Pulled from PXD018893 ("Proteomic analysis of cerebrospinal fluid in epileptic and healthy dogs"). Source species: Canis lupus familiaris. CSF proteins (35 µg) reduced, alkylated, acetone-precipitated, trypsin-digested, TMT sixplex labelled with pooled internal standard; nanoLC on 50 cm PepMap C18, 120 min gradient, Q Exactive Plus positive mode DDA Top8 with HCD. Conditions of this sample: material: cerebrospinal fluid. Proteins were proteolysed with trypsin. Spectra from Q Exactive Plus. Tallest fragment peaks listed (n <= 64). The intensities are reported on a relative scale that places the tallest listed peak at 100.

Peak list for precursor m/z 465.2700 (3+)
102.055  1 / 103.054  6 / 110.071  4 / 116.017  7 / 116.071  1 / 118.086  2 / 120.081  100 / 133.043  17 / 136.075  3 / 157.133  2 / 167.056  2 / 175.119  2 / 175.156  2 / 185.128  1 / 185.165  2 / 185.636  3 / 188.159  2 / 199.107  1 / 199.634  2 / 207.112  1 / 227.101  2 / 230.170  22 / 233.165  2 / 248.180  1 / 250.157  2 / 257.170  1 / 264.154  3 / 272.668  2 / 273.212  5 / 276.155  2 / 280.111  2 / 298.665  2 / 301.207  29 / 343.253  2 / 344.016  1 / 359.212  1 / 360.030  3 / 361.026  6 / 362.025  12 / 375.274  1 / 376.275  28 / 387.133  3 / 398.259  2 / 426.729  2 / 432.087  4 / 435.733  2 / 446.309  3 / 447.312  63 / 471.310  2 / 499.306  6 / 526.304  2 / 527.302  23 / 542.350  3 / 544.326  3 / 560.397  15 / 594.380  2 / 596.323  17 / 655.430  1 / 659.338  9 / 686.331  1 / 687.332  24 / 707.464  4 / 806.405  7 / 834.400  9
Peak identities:
376.275,y1
447.312,y2
560.397,y3
707.464,y4
301.207,b1
398.259,b2
527.302,b3
687.332,b4
834.400,b5
273.212,a1
499.306,a3
659.338,a4
806.405,a5
157.133,int LA-CO
185.128,int LA
199.107,int PE-CO
227.101,int PE
387.133,int PEC[Carbamidomethyl]
102.055,imm. E
120.081,imm. F
133.043,imm. C(cam)
230.170,intact tag
Best match: [TMT6plex]-APEC[Carbamidomethyl]FLAK[TMT6plex] - 99%
Modified residues: a TMT 6/10/11-plex tag on the N-terminus, carbamidomethylation on C4 and a TMT 6/10/11-plex tag on K8
Calculated monoisotopic mass: 1392.7841 Da
Backbone bonds with an ion: 7 of 7
Stretches of unproven order: none